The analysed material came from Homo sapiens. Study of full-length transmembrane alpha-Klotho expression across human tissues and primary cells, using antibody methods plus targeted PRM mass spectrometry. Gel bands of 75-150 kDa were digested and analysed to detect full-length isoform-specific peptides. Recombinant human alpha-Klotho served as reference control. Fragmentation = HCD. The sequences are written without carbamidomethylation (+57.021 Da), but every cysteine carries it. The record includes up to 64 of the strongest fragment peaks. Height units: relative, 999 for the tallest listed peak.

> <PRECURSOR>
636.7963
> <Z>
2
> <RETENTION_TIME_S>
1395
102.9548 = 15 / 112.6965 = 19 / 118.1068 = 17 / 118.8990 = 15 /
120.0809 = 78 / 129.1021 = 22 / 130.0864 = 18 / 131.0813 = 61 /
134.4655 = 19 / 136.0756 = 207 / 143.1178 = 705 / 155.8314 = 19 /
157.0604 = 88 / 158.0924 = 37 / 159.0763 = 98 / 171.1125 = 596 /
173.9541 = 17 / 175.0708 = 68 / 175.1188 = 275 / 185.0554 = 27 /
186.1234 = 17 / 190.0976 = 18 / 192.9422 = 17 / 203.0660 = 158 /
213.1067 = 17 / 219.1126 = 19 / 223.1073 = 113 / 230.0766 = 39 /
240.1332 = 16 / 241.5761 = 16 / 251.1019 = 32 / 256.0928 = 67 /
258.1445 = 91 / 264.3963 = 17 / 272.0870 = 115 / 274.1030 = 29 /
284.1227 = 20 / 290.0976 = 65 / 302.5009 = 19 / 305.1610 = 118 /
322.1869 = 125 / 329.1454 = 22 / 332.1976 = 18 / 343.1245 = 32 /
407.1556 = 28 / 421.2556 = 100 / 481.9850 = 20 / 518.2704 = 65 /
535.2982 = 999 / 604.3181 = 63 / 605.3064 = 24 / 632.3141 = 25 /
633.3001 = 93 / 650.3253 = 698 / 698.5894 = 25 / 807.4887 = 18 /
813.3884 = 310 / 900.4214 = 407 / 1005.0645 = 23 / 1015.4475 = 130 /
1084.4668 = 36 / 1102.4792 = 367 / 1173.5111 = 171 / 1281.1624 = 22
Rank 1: VASDSYN(+0.98)NVFR
Reliability: firm
Modifications: deamidation on N7
Chemical formula: C55H81N15O20
Monoisotopic mass: 1271.5782 Da
Precursor mass error: -0.1 ppm
Protein: Klotho (KL, Q9UEF7)
Species: Homo sapiens
Annotated peaks: imm. F (120.0809), int(AS-CO) (131.0813), imm. Y (136.0756), a2 (143.1178), y1-NH3 (158.0924), int(AS) (159.0763), b2 (171.1125), int(SD-CO) (175.0708), y1 (175.1188), int(SD-H2O) (185.0554), int(SD) (203.0660), int(SY-CO) (223.1073), int(N(+0.98)N) (230.0766), b3-H2O (240.1332), int(SY) (251.1019), int(ASD-H2O) (256.0928), b3 (258.1445), int(SDS-H2O) (272.0870), int(ASD) (274.1030), int(SDS) (290.0976), y2-NH3 (305.1610), y2 (322.1869), int(N(+0.98)NV) (329.1454), y3 (421.2556), y4-NH3 (518.2704), y4 (535.2982), y5-NH3 (633.3001), y5 (650.3253), y6 (813.3884), y7 (900.4214), y8 (1015.4475), y9-H2O (1084.4668), y9 (1102.4792), y10 (1173.5111)